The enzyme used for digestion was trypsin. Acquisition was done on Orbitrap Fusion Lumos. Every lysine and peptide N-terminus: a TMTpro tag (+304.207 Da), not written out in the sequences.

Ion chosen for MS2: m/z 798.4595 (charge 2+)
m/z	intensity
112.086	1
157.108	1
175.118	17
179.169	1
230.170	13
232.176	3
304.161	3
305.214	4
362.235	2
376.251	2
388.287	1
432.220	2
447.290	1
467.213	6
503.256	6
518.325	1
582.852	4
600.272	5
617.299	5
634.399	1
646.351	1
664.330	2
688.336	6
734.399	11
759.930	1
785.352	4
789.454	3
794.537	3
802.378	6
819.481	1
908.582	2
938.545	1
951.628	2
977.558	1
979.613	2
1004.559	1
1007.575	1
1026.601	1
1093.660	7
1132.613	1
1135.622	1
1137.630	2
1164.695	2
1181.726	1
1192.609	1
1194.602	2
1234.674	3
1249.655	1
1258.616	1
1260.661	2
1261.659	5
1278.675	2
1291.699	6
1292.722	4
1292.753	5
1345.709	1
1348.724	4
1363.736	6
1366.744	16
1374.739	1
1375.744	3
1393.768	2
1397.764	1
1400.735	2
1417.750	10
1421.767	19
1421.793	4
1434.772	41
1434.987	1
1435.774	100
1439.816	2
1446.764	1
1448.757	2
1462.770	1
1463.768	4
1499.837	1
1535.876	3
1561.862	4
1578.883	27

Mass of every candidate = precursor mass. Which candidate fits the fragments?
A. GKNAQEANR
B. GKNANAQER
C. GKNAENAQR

B. The b and y ions that match come to 10 for A, 17 for B and 10 for C.

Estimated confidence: 99%
Fragment assignments:
112.086: R-NH3 immonium
157.108: y1-H2O
175.118: y1
304.161: y2
305.214: whole tag
362.235: b1
432.220: y3
503.256: y4
582.852: b6++
600.272: y5-NH3
617.299: y5
688.336: y6
785.352: y7-NH3
789.454: precursor-H2O++
794.537: b2
802.378: y7
908.582: b3
979.613: b4
1093.660: b5
1164.695: b6
1234.674: y8
1292.753: b7
1421.793: b8